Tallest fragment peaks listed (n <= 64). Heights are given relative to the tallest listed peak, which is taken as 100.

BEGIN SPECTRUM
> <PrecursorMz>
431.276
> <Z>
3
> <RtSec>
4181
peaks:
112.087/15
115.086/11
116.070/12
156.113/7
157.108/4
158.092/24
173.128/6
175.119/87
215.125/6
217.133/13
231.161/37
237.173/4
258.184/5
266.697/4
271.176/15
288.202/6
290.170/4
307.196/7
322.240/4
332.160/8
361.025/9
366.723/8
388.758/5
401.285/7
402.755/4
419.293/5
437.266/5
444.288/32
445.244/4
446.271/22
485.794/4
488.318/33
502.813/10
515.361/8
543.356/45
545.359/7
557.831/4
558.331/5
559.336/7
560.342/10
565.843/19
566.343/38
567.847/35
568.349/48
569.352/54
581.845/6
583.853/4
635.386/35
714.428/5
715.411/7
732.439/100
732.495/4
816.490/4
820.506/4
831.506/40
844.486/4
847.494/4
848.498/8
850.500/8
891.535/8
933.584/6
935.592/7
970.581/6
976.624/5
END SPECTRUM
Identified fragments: immonium R-NH3 112.087, y1-H2O 157.108, y1-NH3 158.092, y1 175.119, b1^2 231.161, y2-NH3 271.176, y2 288.202, int PFS 332.160, y6^2 366.723, y3 401.285, b4^2 402.755, b5-H2O^2 437.266, int PFSL 445.244, b5^2 446.271, y4 488.318, b6^2 502.813, b2-NH3 543.356, int PFSLL 558.331, y5 635.386, y6-H2O 714.428, y6-NH3 715.411, y6 732.439, y7 831.506, b5 891.535
Call: [TMTpro]-RVPFSLLR - 99%
Elemental formula: C54[13C]7H103N15[15N]2O13
Calculated monoisotopic mass: 1290.8097 Da
Matched intensity: 55%
Cleavages seen: 7 of 7
From protein: Heat shock protein beta-1 (HSPB1, P04792)
Protein's organism: Homo sapiens
Precursor neutral mass: 1290.806 Da
Order not fixed by the main ion series: none

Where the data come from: The sample analysed here came from Homo sapiens. For digestion, trypsin was used. These are HCD spectra acquired on Orbitrap Exploris 480.